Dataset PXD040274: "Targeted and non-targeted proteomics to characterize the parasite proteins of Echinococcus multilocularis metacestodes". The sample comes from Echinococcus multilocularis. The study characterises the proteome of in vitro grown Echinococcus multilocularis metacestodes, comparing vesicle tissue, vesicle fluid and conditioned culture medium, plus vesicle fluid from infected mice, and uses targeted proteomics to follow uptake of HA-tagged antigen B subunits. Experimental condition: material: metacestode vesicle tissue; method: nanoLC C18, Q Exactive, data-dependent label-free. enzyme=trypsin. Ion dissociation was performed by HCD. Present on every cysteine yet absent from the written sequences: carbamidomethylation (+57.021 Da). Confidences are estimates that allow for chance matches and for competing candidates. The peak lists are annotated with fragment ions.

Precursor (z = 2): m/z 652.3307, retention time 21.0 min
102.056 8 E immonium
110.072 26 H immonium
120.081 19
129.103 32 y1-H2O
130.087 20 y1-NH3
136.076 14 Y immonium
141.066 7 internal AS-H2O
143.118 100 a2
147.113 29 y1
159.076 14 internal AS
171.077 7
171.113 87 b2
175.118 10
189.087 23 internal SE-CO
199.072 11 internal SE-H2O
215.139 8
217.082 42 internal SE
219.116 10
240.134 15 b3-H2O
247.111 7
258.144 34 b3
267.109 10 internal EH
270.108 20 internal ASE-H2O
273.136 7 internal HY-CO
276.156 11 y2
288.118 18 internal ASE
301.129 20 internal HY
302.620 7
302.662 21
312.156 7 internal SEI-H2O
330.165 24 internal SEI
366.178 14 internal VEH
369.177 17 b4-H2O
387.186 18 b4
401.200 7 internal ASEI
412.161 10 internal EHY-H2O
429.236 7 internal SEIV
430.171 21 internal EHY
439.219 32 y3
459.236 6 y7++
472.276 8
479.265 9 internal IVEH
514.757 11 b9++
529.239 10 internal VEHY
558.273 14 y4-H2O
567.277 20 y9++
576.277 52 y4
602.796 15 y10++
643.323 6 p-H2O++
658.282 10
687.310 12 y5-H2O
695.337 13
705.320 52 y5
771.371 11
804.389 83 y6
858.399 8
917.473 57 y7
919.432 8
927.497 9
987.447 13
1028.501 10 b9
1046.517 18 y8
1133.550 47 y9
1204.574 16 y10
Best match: VASEIVEHYEK
How sure: 0.99
Mods: none; Monoisotopic mass: 1302.6456 Da; Precursor mass error: +1.0 ppm; Cleavages seen: 10 of 10; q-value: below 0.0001; Measured neutral mass: 1302.647 Da; Stretches of unproven order: none